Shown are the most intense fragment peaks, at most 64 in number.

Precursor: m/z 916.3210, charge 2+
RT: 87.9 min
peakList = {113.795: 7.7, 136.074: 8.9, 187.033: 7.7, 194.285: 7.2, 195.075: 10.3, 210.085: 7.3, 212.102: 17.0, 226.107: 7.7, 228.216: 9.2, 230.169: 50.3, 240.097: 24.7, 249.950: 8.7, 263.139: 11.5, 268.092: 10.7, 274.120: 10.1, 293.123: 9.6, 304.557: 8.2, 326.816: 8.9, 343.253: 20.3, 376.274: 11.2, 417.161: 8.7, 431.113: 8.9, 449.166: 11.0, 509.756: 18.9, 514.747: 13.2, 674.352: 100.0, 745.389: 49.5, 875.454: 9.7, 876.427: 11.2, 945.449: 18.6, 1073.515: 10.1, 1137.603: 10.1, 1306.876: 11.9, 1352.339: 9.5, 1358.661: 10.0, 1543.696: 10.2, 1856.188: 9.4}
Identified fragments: 343.253 b1; 674.352 b4; 745.389 b5; 876.427 b6; 945.449 b7-98; 136.074 imm(Y); 230.169 intact tag
Assignment: (tmt)-ISEDAMS(ph)TASS(ph)TY(ph)
Certainty: 10%
Lower-ranked matches: (tmt)-ISEDAMS(ph)TAS(ph)S(ph)TY 10%; (tmt)-ISEDAMS(ph)TAS(ph)STY(ph) 10%; (tmt)-ISEDAMS(ph)TASS(ph)T(ph)Y 5%
Precursor neutral mass: 1830.627 Da

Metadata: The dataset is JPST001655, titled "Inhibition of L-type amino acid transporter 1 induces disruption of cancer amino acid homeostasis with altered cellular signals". The sample was prepared from Homo sapiens. Recorded for this sample: material: biliary tract cancer cells; strain: KKU-100; time: 15 min; extract: Fe(III)-IMAC phosphopeptide enrichment. enzyme=trypsin. Acquired on Q Exactive.